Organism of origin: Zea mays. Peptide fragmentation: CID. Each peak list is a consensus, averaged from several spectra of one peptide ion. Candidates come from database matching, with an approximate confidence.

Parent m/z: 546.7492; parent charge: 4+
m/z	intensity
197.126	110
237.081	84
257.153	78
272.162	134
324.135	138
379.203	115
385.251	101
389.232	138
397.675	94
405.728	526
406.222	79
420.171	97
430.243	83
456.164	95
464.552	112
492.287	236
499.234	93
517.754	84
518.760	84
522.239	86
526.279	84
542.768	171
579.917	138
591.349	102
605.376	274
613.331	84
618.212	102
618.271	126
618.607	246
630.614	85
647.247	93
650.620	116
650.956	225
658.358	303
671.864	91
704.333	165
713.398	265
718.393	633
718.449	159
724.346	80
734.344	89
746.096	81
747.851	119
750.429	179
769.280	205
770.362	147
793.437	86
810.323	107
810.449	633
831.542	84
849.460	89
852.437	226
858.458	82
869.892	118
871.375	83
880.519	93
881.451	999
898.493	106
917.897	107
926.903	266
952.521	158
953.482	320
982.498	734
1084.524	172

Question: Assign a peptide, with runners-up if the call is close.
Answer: AYPDGGESWHMTGHLC[Carbamidomethyl]IPR (0.99)

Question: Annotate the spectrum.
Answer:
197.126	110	?
237.081	84	?
257.153	78	?
272.162	134	?
324.135	138	?
379.203	115	?
385.251	101	y3
389.232	138	?
397.675	94	?
405.728	526	?
406.222	79	?
420.171	97	?
430.243	83	?
456.164	95	int(PDGGE)
464.552	112	?
492.287	236	?
499.234	93	?
517.754	84	?
518.760	84	?
522.239	86	?
526.279	84	?
542.768	171	y9^2
579.917	138	?
591.349	102	?
605.376	274	?
613.331	84	?
618.212	102	?
618.271	126	y16^3
618.607	246	y16^3 iso1
630.614	85	?
647.247	93	?
650.620	116	y17^3
650.956	225	y17^3 iso1
658.358	303	y5
671.864	91	?
704.333	165	y11^2
713.398	265	?
718.393	633	?
718.449	159	?
724.346	80	?
734.344	89	?
746.096	81	?
747.851	119	y12^2
750.429	179	?
769.280	205	?
770.362	147	?
793.437	86	?
810.323	107	?
810.449	633	?
831.542	84	?
849.460	89	?
852.437	226	y7
858.458	82	?
869.892	118	?
871.375	83	?
880.519	93	?
881.451	999	?
898.493	106	?
917.897	107	y16-H2O^2
926.903	266	y16^2
952.521	158	?
953.482	320	y8
982.498	734	?
1084.524	172	y9

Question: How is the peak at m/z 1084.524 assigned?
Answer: For m/z 1084.524, the assignment is y9: the last 9 residues (MTGHLCIPR), charge 1+.

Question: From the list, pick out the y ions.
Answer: y3, y5, y7, y8, y9, y11, y12, y16 and y17.